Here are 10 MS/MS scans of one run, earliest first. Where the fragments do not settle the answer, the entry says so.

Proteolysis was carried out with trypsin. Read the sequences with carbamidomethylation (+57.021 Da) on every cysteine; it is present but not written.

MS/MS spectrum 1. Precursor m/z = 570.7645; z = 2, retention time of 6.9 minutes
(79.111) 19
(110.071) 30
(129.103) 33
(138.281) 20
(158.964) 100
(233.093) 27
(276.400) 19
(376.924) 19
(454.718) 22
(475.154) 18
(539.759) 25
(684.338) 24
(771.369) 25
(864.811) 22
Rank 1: MTHSVGHSER
Reliability: probable
Theoretical neutral mass: 1139.5142 Da
Share of listed intensity explained: 32%
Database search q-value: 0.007
Neutral mass: 1139.514 Da
Stretches of unproven order: M1-T2, V5-R10
Annotation: 684.34 (y6), 771.37 (y7), 454.72 (y8++), 233.09 (b2), 110.07 (H immonium)

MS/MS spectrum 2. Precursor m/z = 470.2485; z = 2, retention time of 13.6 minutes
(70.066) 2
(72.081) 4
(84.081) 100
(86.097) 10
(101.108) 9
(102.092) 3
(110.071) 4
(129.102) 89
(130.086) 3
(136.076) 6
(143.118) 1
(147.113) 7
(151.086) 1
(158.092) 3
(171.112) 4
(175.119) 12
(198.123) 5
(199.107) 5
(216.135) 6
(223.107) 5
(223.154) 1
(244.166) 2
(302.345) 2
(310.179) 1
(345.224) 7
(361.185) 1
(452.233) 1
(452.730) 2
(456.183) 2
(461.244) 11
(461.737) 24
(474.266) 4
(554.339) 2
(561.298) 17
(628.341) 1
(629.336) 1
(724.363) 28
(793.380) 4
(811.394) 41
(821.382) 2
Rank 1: KSYSEGLR
Reliability: confident
Theoretical neutral mass: 938.4821 Da
Share of listed intensity explained: 69%
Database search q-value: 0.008
Neutral mass: 938.482 Da
Stretches of unproven order: G6-L7
Annotation: 175.12 (y1), 345.22 (y3), 474.27 (y4), 561.30 (y5), 724.36 (y6), 811.39 (y7), 216.14 (b2), 158.09 (y1-NH3), 793.38 (y7-H2O), 198.12 (b2-H2O), 199.11 (b2-NH3), 361.19 (b3-H2O), 101.11 (a1), 461.24 (precursor-H2O++), 461.74 (precursor-NH3++), 143.12 (int GL-CO), 171.11 (int GL), 84.08 (K-NH3 immonium), 86.10 (L/I immonium), 136.08 (Y immonium)

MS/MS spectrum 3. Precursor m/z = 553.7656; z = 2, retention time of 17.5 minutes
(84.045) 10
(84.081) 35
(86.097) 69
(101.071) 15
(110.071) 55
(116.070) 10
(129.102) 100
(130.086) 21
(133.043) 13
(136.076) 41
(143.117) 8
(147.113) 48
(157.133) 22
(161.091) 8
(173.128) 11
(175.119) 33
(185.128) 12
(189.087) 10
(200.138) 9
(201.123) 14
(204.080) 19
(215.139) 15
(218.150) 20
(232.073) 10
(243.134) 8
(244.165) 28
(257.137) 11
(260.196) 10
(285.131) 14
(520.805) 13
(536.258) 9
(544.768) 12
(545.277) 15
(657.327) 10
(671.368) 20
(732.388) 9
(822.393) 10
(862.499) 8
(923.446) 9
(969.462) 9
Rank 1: HFEYGTQPK
Reliability: likely
Neutral mass: 1105.517 Da
Annotation: 147.11 (y1), 244.17 (y2), 822.39 (y7), 969.46 (y8), 285.13 (b2), 129.10 (y1-H2O), 130.09 (y1-NH3), 257.14 (a2), 544.77 (precursor-H2O++), 84.05 (E-H2O immonium), 84.08 (K-NH3 immonium), 101.07 (Q immonium), 110.07 (H immonium), 136.08 (Y immonium)

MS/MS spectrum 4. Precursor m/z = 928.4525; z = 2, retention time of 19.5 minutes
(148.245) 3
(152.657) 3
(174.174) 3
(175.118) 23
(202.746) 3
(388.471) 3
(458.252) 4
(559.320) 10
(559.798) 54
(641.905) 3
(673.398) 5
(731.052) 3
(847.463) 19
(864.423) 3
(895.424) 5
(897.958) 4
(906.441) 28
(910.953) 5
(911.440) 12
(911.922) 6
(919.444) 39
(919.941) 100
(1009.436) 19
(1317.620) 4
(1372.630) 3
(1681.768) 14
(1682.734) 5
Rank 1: no confident match
Neutral mass: 1854.890 Da

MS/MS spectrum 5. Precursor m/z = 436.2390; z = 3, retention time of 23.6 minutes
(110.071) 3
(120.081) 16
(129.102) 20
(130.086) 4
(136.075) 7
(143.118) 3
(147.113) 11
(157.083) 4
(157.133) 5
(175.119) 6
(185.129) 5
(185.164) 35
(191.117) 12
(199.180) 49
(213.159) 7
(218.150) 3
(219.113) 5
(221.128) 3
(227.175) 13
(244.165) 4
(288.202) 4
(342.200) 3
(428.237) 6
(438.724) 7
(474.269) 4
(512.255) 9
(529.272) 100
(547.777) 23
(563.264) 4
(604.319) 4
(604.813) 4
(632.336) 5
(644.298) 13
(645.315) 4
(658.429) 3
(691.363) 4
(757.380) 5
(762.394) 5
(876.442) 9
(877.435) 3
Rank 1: IGLFNSSADRVK
Reliability: possible
Neutral mass: 1305.695 Da
Annotation: 147.11 (y1), 762.39 (y7), 876.44 (y8), 438.72 (y8++), 512.26 (y9++), 632.34 (b6), 129.10 (y1-H2O), 130.09 (y1-NH3), 143.12 (a2), 120.08 (F immonium)

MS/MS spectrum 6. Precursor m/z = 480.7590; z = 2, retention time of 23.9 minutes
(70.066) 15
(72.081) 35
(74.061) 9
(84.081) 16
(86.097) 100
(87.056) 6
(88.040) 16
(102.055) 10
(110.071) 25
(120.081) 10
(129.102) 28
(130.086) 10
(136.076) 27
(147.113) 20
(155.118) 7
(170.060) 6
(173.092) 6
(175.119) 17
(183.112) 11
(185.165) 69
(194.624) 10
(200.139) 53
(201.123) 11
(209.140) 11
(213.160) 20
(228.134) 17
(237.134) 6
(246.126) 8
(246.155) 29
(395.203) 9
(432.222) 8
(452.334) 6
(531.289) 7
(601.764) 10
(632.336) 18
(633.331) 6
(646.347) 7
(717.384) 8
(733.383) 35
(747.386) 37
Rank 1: NLTTVADAR
Reliability: probable
Theoretical neutral mass: 959.5036 Da
Share of listed intensity explained: 49%
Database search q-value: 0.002
Neutral mass: 959.503 Da
Stretches of unproven order: N1-L2, A6-D7
Annotation: 175.12 (y1), 246.16 (y2), 432.22 (y4), 531.29 (y5), 632.34 (y6), 733.38 (y7), 228.13 (b2), 87.06 (a1), 200.14 (a2), 183.11 (int TV-H2O), 201.12 (int TV), 72.08 (V immonium), 74.06 (T immonium), 86.10 (L/I immonium), 88.04 (D immonium)

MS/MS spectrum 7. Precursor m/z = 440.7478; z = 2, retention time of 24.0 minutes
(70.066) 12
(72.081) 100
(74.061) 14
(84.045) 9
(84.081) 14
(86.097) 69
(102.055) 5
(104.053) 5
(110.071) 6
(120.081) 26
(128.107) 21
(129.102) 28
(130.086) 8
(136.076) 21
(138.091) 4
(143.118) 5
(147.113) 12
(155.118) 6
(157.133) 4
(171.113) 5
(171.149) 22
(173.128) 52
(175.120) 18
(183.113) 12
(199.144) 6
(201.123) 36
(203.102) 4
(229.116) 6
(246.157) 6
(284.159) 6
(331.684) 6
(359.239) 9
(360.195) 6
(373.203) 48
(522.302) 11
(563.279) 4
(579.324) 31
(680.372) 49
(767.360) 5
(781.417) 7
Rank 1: VTTGYLAR
Reliability: confident
Theoretical neutral mass: 879.4814 Da
Share of listed intensity explained: 63%
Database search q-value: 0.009
Neutral mass: 879.481 Da
Stretches of unproven order: none
Annotation: 175.12 (y1), 246.16 (y2), 359.24 (y3), 522.30 (y4), 579.32 (y5), 680.37 (y6), 781.42 (y7), 201.12 (b2), 331.68 (y6-H2O++), 183.11 (b2-H2O), 284.16 (b3-H2O), 173.13 (a2), 203.10 (int TT), 72.08 (V immonium), 74.06 (T immonium), 86.10 (L/I immonium), 136.08 (Y immonium)

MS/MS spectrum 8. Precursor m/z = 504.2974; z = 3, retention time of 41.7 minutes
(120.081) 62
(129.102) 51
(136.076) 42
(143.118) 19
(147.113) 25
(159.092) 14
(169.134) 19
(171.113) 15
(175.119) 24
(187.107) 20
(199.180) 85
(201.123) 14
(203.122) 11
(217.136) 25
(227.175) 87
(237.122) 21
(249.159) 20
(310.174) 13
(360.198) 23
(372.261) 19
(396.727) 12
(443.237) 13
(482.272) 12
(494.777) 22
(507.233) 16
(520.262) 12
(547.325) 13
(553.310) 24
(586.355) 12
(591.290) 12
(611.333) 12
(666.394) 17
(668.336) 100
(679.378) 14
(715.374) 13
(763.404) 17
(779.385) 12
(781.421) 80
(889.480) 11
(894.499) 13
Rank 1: no confident match
Neutral mass: 1509.870 Da

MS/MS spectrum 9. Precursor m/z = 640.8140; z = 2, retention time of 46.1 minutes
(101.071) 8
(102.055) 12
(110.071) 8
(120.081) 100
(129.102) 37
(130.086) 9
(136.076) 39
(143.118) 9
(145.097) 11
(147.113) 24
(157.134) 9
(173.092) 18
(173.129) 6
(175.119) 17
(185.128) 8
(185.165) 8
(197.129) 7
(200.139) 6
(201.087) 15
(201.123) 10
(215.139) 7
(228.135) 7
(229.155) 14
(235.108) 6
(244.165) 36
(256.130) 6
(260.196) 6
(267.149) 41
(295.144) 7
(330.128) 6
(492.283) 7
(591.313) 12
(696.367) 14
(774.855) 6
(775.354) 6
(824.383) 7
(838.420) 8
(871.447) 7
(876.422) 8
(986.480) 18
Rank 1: AEELTMNPFTK
Reliability: likely
Neutral mass: 1279.613 Da
Annotation: 147.11 (y1), 492.28 (y4), 838.42 (y7), 201.09 (b2), 330.13 (b3), 129.10 (y1-H2O), 130.09 (y1-NH3), 173.09 (a2), 102.06 (E immonium), 120.08 (F immonium)

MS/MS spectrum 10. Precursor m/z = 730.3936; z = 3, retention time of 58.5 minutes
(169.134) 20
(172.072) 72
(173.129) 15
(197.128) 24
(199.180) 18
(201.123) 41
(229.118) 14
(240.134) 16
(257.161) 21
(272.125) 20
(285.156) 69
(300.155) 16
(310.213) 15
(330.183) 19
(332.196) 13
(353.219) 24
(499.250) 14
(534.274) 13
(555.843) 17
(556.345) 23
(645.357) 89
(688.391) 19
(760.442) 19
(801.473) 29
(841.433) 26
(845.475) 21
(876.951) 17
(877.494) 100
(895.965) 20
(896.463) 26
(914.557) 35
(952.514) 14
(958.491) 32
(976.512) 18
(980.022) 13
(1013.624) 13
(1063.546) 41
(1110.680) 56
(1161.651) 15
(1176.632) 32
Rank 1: unknown
Neutral mass: 2188.159 Da